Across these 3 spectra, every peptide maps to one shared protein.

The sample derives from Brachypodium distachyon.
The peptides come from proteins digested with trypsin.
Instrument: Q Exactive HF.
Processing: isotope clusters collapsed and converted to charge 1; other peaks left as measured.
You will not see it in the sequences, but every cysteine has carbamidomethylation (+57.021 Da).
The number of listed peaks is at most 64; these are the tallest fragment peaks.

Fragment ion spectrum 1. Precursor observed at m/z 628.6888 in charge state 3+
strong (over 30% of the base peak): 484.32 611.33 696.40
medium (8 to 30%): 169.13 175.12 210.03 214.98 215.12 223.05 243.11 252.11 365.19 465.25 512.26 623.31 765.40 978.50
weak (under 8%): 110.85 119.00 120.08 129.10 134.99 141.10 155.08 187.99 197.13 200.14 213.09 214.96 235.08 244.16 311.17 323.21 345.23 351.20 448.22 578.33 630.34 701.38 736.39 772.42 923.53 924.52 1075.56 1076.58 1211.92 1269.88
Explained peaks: 175.12 y1+ +R, 484.32 y4+ +PVI, 696.40 y6+ +PD, 923.53 y8+ +NI, 252.11 b2+ +NH, 365.19 b3+ +L, 512.26 b4+ +F, 611.33 b5+ +V, 765.40 b7+ +PG, 235.08 b2-NH3+, 155.08 PG internal, 169.13 VP-CO internal, 197.13 VP internal, 213.09 PD internal, 311.17 PVN internal, 351.20 VPGP internal, 465.25 PGPVN internal, 578.33 PGPVNI internal, 120.08 immonium F
Possible sequences:
- NHLFVPGPVNIPDPVIR 0.99

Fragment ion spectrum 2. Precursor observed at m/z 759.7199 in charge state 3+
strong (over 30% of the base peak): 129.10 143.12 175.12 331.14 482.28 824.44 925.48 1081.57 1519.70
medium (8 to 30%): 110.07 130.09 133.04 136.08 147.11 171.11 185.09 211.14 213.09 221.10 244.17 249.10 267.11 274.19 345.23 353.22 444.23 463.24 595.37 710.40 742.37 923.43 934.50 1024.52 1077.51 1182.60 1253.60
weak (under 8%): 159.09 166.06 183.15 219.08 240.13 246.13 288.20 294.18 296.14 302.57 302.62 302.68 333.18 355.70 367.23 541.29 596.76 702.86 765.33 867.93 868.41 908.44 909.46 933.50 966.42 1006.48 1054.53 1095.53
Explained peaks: 175.12 y1+ +R, 274.19 y2+ +V, 345.23 y3+ +A, 482.28 y4+ +H, 595.37 y5+ +L, 710.40 y6+ +D, 355.70 y6++, 824.44 y7+ +N, 925.48 y8+ +T, 463.24 y8++, 1081.57 y10+ +GV, 541.29 y10++, 742.37 y14++, 867.93 y16++ +HN, 171.11 b2+ +AV, 331.14 b3+ +C, 444.23 b4+ +I, 923.43 b8+, 1095.53 b10+ +TA, 1253.60 b12+ +TG, 1006.48 b9-H2O+, 1077.51 b10-H2O+, 143.12 a2+, 110.07 immonium H, 133.04 immonium C(cam)
Possible sequences:
- AVCIVHNETATGVTNDLHAVR 0.99

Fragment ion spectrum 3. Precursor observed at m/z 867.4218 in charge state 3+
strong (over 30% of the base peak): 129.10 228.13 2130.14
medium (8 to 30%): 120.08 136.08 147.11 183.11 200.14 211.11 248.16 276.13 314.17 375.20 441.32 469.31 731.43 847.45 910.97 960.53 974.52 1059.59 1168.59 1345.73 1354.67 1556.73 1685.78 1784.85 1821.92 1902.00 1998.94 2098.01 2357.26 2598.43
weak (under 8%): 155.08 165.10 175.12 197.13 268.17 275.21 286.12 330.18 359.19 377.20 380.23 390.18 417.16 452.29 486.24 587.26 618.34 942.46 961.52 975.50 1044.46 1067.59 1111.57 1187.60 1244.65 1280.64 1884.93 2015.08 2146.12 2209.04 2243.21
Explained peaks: 147.11 y1+ +K, 248.16 y2+ +T, 377.20 y3+ +E, 618.34 y6+ +GAL, 731.43 y7+ +L, 974.52 y10+ +GAD, 1111.57 y11+ +H, 1168.59 y12+ +G, 1354.67 y13+ +W, 1556.73 y15+ +SD, 1685.78 y16+ +E, 1784.85 y17+ +V, 942.46 y18++ +V, 1998.94 y19+ +D, 2098.01 y20+ +V, 228.13 b2+ +LN, 375.20 b3+ +F, 129.10 y1-H2O+, 359.19 y3-H2O+, 2209.04 y21-NH3+, 211.11 b2-NH3+, 486.24 b4-NH3+, 200.14 a2+, 276.13 FQ internal, 314.17 VDV internal, 390.18 NFQ internal, 120.08 immonium F
Possible sequences:
- LNFQVDVVESDWGHGADLGALETK 0.99

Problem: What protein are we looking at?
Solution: Aminotransferase class V domain-containing protein (BRADI_3g39750v3, A0A0Q3FGU5).

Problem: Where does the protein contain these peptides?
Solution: NHLFVPGPVNIPDPVIR (117-133), LNFQVDVVESDWGHGADLGALETK (213-236), AVCIVHNETATGVTNDLHAVR (247-267).

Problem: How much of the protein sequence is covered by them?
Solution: Coverage by residue: 62 of 508 (12%).